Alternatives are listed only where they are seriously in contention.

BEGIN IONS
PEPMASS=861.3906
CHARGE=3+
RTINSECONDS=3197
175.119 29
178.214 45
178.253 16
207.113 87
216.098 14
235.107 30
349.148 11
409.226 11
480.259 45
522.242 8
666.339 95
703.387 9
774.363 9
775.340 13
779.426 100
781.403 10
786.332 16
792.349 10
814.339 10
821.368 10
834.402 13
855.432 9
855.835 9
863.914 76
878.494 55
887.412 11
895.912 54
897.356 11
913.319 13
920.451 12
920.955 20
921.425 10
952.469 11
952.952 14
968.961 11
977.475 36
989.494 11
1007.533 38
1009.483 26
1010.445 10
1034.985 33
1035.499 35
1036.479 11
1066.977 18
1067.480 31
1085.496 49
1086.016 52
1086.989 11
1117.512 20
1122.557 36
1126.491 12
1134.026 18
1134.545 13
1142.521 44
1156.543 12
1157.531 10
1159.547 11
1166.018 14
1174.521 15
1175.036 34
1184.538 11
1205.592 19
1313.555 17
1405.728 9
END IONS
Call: AYNTDNLPSSVEM(ox)DEVIWAAYR with a sodium ion in place of a proton (+21.982 Da) (unlocalised) [90%]
Protein: Phycobilisome rod-core linker polypeptide (cpcG, M9PRA9); Neutral mass: 2581.150 Da
Identified fragments:
| m/z | ion |
|---|---|
| 175.119 | y1 |
| 409.226 | y3 |
| 480.259 | y4 |
| 666.339 | y5 |
| 779.426 | y6 |
| 878.494 | y7 |
| 1007.533 | y8 |
| 1122.557 | y9 |
| 895.912 | y15++ |
| 1009.483 | y17++ |
| 1066.977 | y18++ |
| 1117.512 | y19++ |
| 1174.521 | y20++ |
| 235.107 | b2 |
| 349.148 | b3 |
| 792.349 | b7 |
| 1313.555 | b12 |
| 1205.592 | y10-CH4SO |
| 977.475 | y17-CH4SO++ |
| 1034.985 | y18-CH4SO++ |
| 1166.018 | y20-NH3++ |
| 775.340 | b7-NH3 |
| 207.113 | a2 |
| 216.098 | NT internal |
| 1067.480 | y18++ 13C |

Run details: Source species: Pyropia haitanensis. Sample details: material: thalli; treatment: hydrated (control). The digestion used trypsin. Spectra were recorded on Orbitrap Fusion Lumos using HCD fragmentation.